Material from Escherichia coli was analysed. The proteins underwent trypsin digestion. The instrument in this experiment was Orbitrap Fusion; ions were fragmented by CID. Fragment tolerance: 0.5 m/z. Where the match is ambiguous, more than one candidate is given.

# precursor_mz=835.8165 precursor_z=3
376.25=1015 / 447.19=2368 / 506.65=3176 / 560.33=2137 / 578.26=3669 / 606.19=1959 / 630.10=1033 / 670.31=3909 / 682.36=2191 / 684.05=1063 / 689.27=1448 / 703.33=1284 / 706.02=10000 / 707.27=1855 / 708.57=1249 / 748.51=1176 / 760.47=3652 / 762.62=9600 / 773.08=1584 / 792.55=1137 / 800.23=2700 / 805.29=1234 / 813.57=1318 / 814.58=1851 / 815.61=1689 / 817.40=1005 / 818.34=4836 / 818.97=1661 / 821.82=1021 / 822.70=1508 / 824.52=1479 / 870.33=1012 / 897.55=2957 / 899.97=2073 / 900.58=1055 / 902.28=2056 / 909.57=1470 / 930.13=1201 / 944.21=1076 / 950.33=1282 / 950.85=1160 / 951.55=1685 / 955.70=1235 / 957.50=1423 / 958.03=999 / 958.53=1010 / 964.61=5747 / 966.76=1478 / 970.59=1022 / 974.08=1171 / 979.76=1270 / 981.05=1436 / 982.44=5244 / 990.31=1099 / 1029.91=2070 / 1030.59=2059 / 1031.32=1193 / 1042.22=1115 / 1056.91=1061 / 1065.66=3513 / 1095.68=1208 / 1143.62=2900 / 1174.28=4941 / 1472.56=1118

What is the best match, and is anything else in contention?
[TMT6plex]-VK[TMT6plex]NPDAQQAIFQEMAK[TMT6plex]
Chance of being right: 99%

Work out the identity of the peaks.
y1 376.25, y2 447.19, y3 578.26, y4 707.27, y6 982.44, y12++ 805.29, b4 897.55, b5++ 506.65, b7++ 606.19, b8++ 670.31, b9++ 706.02, b10++ 762.62, b12++ 899.97, b13++ 964.61, b14++ 1029.91, b15++ 1065.66, y4-H2O 689.27, y5-H2O 817.40, y5-NH3 818.34

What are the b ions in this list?
b4, b5, b7, b8, b9, b10, b12, b13, b14 and b15.

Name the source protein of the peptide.
ATP-dependent RNA helicase HrpA (hrpA, P43329), residues 37 to 52.

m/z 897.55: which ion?
The peak at m/z 897.55 is assigned to b4, which represents the first 4 residues (VKNP), charge 1+.